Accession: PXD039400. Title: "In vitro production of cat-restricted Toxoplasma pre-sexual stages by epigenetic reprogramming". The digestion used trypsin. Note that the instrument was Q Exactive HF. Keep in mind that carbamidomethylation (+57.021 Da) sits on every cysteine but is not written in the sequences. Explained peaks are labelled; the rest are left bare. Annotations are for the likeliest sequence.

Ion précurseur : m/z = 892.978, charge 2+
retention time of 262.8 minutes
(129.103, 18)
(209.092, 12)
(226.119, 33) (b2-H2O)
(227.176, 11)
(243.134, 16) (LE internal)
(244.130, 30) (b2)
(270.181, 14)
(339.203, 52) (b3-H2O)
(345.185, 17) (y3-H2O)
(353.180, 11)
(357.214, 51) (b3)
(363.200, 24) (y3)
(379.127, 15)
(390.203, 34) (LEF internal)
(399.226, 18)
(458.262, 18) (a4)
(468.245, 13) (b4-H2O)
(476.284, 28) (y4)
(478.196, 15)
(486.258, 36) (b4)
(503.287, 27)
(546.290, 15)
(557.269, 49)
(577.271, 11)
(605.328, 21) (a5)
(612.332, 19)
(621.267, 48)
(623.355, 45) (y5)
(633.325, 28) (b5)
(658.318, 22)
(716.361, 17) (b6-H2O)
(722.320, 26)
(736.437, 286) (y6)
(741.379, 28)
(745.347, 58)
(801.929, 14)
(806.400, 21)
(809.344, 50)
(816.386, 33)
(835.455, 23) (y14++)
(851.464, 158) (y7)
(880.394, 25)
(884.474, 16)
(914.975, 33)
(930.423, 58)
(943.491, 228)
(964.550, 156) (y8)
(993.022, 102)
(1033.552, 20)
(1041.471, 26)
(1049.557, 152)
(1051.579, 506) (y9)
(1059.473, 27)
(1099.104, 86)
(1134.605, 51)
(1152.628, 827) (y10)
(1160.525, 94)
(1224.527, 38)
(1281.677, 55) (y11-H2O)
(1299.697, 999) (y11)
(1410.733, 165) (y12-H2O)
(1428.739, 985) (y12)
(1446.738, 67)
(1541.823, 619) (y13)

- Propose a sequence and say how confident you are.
  #1 DKLEFTSLDLFLSTR [firm]
Another precursor seems to contribute: ILEFLPTATLQEVTENASTPDSM[Oxidation]R (3+), giving b2 (227.176), b4 (503.287), y5 (621.267), y6 (722.320), y7 (809.344), y11 (1224.527)